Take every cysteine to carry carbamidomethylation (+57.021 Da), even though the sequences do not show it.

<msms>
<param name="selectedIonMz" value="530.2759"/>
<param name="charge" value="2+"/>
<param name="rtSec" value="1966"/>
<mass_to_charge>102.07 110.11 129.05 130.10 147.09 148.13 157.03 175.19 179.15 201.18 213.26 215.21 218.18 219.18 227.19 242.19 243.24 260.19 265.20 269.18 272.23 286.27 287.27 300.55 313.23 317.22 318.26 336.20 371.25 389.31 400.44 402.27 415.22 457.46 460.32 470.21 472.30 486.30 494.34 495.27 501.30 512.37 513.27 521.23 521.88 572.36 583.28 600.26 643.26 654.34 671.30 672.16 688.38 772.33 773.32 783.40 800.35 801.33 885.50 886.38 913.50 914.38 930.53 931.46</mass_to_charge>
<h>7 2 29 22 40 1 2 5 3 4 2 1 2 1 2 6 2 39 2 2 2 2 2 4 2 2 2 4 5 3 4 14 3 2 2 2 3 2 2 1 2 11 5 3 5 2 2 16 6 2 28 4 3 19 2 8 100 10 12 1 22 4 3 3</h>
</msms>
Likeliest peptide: RENEAAELK
Chance of being right: 0.99
Molecular formula: C43H74N14O17 | Theoretical neutral mass: 1058.5356 Da | Precursor mass error: +1.5 ppm | Explained intensity: 69% | Bond coverage: 5 of 8 | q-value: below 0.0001 | Measured neutral mass: 1058.537 Da
Assignments: y1-H2O or a1 at 129.05 | y1 at 147.09 | y2-H2O at 242.19 | y2 at 260.19 | b2 at 286.27 | y3-H2O at 371.25 | y3 at 389.31 | a4 at 501.30 | prec-H2O(2+) at 521.23 | b5-NH3 at 583.28 | b5 at 600.26 | b6 at 671.30 | b6 iso1 at 672.16 | a7 at 772.33 | b7-NH3 at 783.40 | b7 at 800.35 | b7 iso1 at 801.33 | y8-H2O or a8 at 885.50 | b8 at 913.50 | b8 iso1 at 914.38

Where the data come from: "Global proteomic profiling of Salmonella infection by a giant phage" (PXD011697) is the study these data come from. Species: Salmonella phage SPN3US. Sample details: material: cells; medium: M9CA medium with glucose. The peptides come from proteins digested with trypsin. Which instrument? Orbitrap Fusion Lumos. Fragment m/z values are accurate only to about 0.5.